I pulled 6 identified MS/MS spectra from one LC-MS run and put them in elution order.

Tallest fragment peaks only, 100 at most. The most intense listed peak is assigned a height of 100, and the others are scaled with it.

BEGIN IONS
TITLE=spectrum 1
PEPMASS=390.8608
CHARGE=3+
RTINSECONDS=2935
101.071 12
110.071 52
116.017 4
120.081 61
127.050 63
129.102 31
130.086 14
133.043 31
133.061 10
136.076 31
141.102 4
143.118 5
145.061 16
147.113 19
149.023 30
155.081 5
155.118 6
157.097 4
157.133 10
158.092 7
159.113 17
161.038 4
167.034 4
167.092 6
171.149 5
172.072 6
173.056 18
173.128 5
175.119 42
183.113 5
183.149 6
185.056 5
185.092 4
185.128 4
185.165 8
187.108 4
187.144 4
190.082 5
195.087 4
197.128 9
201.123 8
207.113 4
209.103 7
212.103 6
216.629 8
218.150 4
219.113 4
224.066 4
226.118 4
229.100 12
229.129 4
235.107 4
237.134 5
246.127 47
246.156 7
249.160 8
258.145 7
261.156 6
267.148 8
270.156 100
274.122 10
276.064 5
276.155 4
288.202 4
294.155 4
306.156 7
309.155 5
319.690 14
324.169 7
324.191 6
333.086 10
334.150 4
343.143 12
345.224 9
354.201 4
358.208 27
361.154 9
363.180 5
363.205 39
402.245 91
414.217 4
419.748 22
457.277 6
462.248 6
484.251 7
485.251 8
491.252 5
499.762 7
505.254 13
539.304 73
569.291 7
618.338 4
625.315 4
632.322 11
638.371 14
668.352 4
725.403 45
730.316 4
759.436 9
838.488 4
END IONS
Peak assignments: y1+ +R = 175.119; y2+ +A = 246.156; y3+ +V = 345.224; y4+ +G = 402.245; y5+ +H = 539.304; y5++ = 270.156; y6+ +V = 638.371; y6++ = 319.690; y7+ +S = 725.403; y7++ = 363.205; y8+ +L = 838.488; y8++ = 419.748; y9++ +C[Carbamidomethyl] = 499.762; b2+ +GD = 173.056; b3+ +C[Carbamidomethyl] = 333.086; y1-NH3+ = 158.092; y2-NH3+ = 229.129; y7-H2O++ = 354.201; y9-NH3++ = 491.252; a2+ = 145.061; GV-CO internal = 129.102; GV internal = 157.097; SV-CO internal = 159.113; HG-CO internal = 167.092; LS-CO internal = 173.128; LS-H2O internal = 183.113; SV internal = 187.108; HG internal = 195.087; LS internal = 201.123; VH internal = 237.134; C[Carbamidomethyl]L-CO internal = 246.127; C[Carbamidomethyl]L internal = 274.122; DC[Carbamidomethyl] internal = 276.064; VHG internal = 294.155; SVH-H2O internal = 306.156; SVH internal = 324.169; C[Carbamidomethyl]LS-H2O internal = 343.143; C[Carbamidomethyl]LS internal = 361.154; Imm-H = 110.071; Imm-C(cam) = 133.043
Suggested sequence: GDC[Carbamidomethyl]LSVHGVAR
Probability correct: 99%
PTMs: carbamidomethylation on C3
Chemical formula: C47H79N17O16S
Mass error: -0.5 ppm
Intensity explained: 59%

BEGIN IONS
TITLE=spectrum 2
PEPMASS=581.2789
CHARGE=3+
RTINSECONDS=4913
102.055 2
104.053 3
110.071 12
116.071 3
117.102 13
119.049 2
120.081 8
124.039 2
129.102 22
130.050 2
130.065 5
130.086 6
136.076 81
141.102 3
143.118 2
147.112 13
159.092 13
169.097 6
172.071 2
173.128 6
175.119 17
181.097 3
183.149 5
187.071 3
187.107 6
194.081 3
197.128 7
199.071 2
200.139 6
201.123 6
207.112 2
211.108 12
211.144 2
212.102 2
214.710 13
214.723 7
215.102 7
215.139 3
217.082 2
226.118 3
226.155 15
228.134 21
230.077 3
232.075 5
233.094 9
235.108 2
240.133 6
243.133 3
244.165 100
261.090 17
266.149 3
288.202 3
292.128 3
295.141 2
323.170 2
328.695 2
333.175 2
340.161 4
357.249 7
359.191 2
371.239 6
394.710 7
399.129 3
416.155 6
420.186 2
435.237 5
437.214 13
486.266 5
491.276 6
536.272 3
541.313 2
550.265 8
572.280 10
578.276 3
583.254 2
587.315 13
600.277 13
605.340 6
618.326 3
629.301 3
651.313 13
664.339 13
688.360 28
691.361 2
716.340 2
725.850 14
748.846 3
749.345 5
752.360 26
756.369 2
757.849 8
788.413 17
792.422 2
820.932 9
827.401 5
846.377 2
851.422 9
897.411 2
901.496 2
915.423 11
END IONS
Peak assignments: y1+ +R = 175.119; y2+ +L = 288.202; y3+ +M[Oxidation] = 435.237; y4+ +D = 550.265; y5+ +T = 651.313; y6+ +T = 752.360; y7+ +Y = 915.423; y13++ = 757.849; b2+ +VQ = 228.134; b7+ = 664.339; b8+ +Y = 827.401; y3-CH4SO+ = 371.239; y4-CH4SO+ = 486.266; y5-CH4SO+ = 587.315; y6-CH4SO+ = 688.360; y7-CH4SO+ = 851.422; y7-H2O+ = 897.411; y13-CH4SO++ = 725.850; y13-H2O++ = 748.846; b2-NH3+ = 211.108; a2+ = 200.139; PAG internal = 226.118; PPA internal = 266.149; QPP internal = 323.170; PAGN internal = 340.161; PPAGN internal = 437.214; PPAGNY internal = 600.277; Imm-M = 104.053; Imm-Y = 136.076
Suggested sequence: VQPPAGNYYTTDM[Oxidation]LR
Probability correct: 99%
PTMs: oxidation on M13
Chemical formula: C76H116N20O25S
Mass error: +0.4 ppm
Intensity explained: 43%

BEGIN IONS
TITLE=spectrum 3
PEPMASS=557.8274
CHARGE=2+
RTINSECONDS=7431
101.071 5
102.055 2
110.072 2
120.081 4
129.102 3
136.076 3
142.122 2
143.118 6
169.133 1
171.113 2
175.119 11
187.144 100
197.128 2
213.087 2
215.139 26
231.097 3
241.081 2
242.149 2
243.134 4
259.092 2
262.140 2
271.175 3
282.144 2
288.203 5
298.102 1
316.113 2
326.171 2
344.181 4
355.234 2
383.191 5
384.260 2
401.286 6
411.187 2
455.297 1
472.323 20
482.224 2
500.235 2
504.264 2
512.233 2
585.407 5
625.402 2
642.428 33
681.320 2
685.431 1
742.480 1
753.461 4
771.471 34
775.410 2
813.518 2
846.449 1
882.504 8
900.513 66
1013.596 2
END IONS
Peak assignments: y1+ +R = 175.119; y2+ +L = 288.203; y3+ +L = 401.286; y4+ +A = 472.323; y5+ +I = 585.407; y6+ +G = 642.428; y7+ +E = 771.471; y8+ +E = 900.513; y9+ +L = 1013.596; b2+ +TL = 215.139; b3+ +E = 344.181; y2-NH3+ = 271.175; y3-NH3+ = 384.260; y4-NH3+ = 455.297; y6-NH3+ = 625.402; y7-H2O+ = 753.461; y8-H2O+ = 882.504; b2-H2O+ = 197.128; b3-H2O+ = 326.171; b5-H2O+ = 512.233; a2+ = 187.144; GI-CO internal = 143.118; GI internal = 171.113; EE-CO internal = 231.097; EE-H2O internal = 241.081; GIA internal = 242.149; LE internal = 243.134; EE internal = 259.092; EEG-H2O internal = 298.102; EEG internal = 316.113; GIAL internal = 355.234; Imm-E = 102.055
Suggested sequence: TLEEGIALLR
Probability correct: 99%
PTMs: none
Chemical formula: C49H87N13O16
Mass error: +0.8 ppm
Intensity explained: 88%

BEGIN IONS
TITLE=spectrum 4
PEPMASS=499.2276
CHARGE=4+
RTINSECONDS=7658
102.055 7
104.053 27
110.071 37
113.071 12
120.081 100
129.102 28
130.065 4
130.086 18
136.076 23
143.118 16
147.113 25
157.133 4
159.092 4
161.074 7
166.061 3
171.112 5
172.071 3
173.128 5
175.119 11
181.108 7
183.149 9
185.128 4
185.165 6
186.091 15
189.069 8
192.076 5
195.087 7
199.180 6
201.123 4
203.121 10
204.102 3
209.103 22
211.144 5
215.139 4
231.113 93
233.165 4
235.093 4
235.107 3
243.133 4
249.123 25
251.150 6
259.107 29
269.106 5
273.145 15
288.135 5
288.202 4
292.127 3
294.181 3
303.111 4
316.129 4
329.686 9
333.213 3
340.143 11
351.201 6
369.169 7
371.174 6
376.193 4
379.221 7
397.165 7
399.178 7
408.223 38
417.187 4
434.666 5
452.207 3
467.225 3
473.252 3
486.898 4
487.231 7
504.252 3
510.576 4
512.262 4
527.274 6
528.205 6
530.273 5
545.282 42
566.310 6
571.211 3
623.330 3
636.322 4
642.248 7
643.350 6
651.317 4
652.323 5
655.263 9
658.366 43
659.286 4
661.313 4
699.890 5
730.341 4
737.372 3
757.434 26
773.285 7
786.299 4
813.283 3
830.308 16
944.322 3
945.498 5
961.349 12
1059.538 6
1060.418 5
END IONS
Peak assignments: y1+ +K = 147.113; y2+ +F = 294.181; y3+ +G = 351.201; y4+ +G = 408.223; y5+ +H = 545.282; y5++ = 273.145; y6+ +L = 658.366; y6++ = 329.686; y7+ +V = 757.434; y7++ = 379.221; y9+ +GM = 945.498; y9++ = 473.252; y10+ +N = 1059.538; y10++ = 530.273; y12++ +MM = 661.313; y13+++ +H = 486.898; y14+++ +A = 510.576; y1-H2O+ = 129.102; y1-NH3+ = 130.086; b2-H2O+ = 259.107; b3-H2O+ = 316.129; b6-H2O+ = 655.263; b7-H2O+ = 786.299; a1+ = 102.055; a2+ = 249.123; GM-CO internal = 161.074; NG internal = 172.071; AH-CO internal = 181.108; GM internal = 189.069; HG internal = 195.087; AH internal = 209.103; LH internal = 251.150; HM internal = 269.106; GMV internal = 288.135; MNG internal = 303.111; MAH internal = 340.143; GMAH internal = 397.165; HGGF internal = 399.178; Imm-M = 104.053; Imm-H = 110.071; Imm-F = 120.081; y13+++ 13C = 487.231
Suggested sequence: EFGMAHMMNGMVLHGGFK
Probability correct: 99%
PTMs: none
Chemical formula: C87H132N24O22S4
Mass error: -0.9 ppm
Intensity explained: 60%

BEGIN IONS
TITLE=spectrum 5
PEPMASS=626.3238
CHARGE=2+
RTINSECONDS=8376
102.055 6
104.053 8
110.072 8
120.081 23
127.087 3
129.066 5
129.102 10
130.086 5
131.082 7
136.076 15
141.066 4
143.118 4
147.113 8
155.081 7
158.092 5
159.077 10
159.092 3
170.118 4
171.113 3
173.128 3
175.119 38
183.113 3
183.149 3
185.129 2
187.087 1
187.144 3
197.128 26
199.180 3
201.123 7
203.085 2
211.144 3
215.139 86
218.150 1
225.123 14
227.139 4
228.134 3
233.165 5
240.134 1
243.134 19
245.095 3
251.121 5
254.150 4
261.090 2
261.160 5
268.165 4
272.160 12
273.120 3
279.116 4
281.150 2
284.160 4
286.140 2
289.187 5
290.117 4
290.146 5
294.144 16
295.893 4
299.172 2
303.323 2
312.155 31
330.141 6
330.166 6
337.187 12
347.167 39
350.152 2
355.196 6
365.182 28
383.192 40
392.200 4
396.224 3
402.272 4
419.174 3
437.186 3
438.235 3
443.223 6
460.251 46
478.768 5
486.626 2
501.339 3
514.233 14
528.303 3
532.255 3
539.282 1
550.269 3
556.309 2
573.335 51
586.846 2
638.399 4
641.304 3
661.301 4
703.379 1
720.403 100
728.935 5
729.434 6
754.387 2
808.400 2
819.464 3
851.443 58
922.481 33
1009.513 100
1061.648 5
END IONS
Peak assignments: y1+ +R = 175.119; y2+ +D = 290.146; y3+ +G = 347.167; y4+ +L = 460.251; y5+ +L = 573.335; y6+ +F = 720.403; y7+ +M = 851.443; y8+ +A = 922.481; y9+ +S = 1009.513; b2+ +EL = 243.134; b3+ +S = 330.166; y1-NH3+ = 158.092; y2-NH3+ = 273.120; y3-NH3+ = 330.141; y4-NH3+ = 443.223; y5-NH3+ = 556.309; y6-NH3+ = 703.379; b2-H2O+ = 225.123; b3-H2O+ = 312.155; b4-H2O+ = 383.192; b5-H2O+ = 514.233; b6-H2O+ = 661.301; a1+ = 102.055; a2+ = 215.139; SA-CO internal = 131.082; SA-H2O internal = 141.066; LG-CO internal = 143.118; SA internal = 159.077; LG internal = 171.113; LS-CO internal = 173.128; LS-H2O internal = 183.113; LS internal = 201.123; AM internal = 203.085; FL-CO internal = 233.165; MF-CO internal = 251.121; LSA-H2O internal = 254.150; FL internal = 261.160; LSA internal = 272.160; MF internal = 279.116; LGD internal = 286.140; SAM internal = 290.117; AMF internal = 350.152; MFL internal = 392.200; SAMF internal = 437.186; Imm-M = 104.053; Imm-F = 120.081
Suggested sequence: ELSAMFLLGDR
Probability correct: 99%
PTMs: none
Chemical formula: C55H90N14O17S
Mass error: +0.1 ppm
Intensity explained: 75%

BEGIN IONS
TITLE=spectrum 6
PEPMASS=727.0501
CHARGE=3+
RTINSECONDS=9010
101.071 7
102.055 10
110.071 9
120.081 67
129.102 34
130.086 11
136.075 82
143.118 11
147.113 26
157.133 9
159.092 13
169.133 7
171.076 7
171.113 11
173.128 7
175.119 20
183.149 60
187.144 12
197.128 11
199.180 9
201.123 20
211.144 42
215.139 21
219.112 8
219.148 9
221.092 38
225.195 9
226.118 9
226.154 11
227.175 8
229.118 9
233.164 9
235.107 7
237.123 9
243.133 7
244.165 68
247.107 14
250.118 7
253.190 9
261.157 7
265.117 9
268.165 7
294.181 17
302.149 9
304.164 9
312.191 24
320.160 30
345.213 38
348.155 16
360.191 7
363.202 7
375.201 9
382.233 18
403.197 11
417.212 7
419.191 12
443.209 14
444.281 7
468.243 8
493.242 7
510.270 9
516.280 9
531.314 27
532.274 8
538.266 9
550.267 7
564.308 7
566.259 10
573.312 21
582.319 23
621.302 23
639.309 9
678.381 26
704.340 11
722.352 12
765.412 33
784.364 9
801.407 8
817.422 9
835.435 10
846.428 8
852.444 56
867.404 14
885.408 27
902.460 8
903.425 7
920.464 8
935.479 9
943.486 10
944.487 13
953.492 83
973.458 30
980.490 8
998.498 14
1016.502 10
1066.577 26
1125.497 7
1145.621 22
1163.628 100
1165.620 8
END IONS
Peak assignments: y1+ +K = 147.113; y2+ +P = 244.165; y3+ +T = 345.213; y4+ +V = 444.281; y5+ +S = 531.314; y6+ +F = 678.381; y7+ +S = 765.412; y8+ +S = 852.444; y9+ +T = 953.492; y10+ +L = 1066.577; y11+ +P = 1163.628; y11++ = 582.319; b2+ +YG = 221.092; b3+ +V = 320.160; b5+ +FA = 538.266; b6+ +T = 639.309; b8+ +YT = 903.425; b9+ +L = 1016.502; y1-H2O+ = 129.102; y1-NH3+ = 130.086; y2-H2O+ = 226.154; y9-H2O+ = 935.479; y9-H2O++ = 468.243; y11-H2O+ = 1145.621; y11-H2O++ = 573.312; b3-H2O+ = 302.149; b6-H2O+ = 621.302; b7-H2O+ = 784.364; b8-H2O+ = 885.408; b9-H2O+ = 998.498; a5+ = 510.270; VT-CO internal = 173.128; LP-CO internal = 183.149; TL-CO internal = 187.144; TL-H2O internal = 197.128; VT internal = 201.123; LP internal = 211.144; TL internal = 215.139; FA internal = 219.112; SF internal = 235.107; TY-CO internal = 237.123; TY-H2O internal = 247.107; TY internal = 265.117; TLP-H2O internal = 294.181; GVF internal = 304.164; TLP internal = 312.191; GVFA internal = 375.201; Imm-F = 120.081; Imm-Y = 136.075
Suggested sequence: YGVFATYTLPLTSSFSVTPK
Probability correct: 99%
PTMs: none
Chemical formula: C104H155N21O30
Mass error: +1.6 ppm
Intensity explained: 71%

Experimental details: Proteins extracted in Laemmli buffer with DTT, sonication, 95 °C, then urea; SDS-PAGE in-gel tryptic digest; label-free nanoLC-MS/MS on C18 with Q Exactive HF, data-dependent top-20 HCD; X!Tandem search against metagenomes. Experimental condition: organism: microbial mat metagenome (Epsilon- and Gammaproteobacteria); material: filamentous microbial biofilm; setting: shallow-water marine gas vent, about 3 m depth; extract: total protein, Laemmli buffer and urea, in-gel trypsin digest; method: label-free nanoLC-MS/MS, C18, Q Exactive HF, data-dependent acquisition. The proteins underwent trypsin digestion.